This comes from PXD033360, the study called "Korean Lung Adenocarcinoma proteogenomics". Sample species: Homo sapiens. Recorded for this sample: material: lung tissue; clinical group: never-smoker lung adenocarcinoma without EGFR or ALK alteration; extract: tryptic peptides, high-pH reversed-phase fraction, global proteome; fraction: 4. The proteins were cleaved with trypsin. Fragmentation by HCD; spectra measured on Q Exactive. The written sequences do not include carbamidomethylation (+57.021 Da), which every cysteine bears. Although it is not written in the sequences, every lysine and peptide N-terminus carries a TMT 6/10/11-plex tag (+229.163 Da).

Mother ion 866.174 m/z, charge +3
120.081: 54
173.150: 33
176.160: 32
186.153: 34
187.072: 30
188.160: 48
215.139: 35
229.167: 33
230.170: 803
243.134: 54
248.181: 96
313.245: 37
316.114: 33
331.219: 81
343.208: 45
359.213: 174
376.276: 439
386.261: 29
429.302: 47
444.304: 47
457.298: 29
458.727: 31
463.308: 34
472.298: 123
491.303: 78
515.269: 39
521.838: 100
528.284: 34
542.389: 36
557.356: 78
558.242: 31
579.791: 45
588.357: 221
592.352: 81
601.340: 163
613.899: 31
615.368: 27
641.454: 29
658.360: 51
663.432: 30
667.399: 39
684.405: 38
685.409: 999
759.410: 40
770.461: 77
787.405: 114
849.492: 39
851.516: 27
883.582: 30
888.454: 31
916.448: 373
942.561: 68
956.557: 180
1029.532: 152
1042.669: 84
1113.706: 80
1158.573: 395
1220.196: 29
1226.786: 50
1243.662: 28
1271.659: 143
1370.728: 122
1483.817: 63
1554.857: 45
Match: EIEGEEIEIVLAKPPDK (confident, 99%)
Modified residues: only the fixed ones; Elemental formula: C109[13C]12H201N22[15N]3O36; Calculated monoisotopic mass: 2595.4980 Da; Matched intensity: 84%; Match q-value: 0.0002; From protein: Heterogeneous nuclear ribonucleoprotein R (HNRNPR, O43390); Position in protein: 398-414; Order not fixed by the main ion series: none
Assignments:
mz,ion
685.409,y4
230.170,tag ion
376.276,y1
1158.573,b8
916.448,b6
588.357,y3
956.557,b13++
359.213,b1
601.340,b3
1029.532,b7
1271.659,b9
472.298,b2
1370.728,b10
787.405,b5
521.838,y5++
1042.669,y5
331.219,a1
1113.706,y6
491.303,y2
557.356,y6++
1483.817,b11
243.134,internal IE
658.360,b4
1226.786,y7
429.302,internal AK
444.304,a2
1554.857,b12
343.208,y4++
759.410,a5
667.399,y4-H2O
542.389,internal LAK
215.139,internal IE-CO
316.114,internal EGE
613.899,y7++
888.454,a6
663.432,y8++
187.072,internal EG
641.454,internal VLAK
1243.662,a9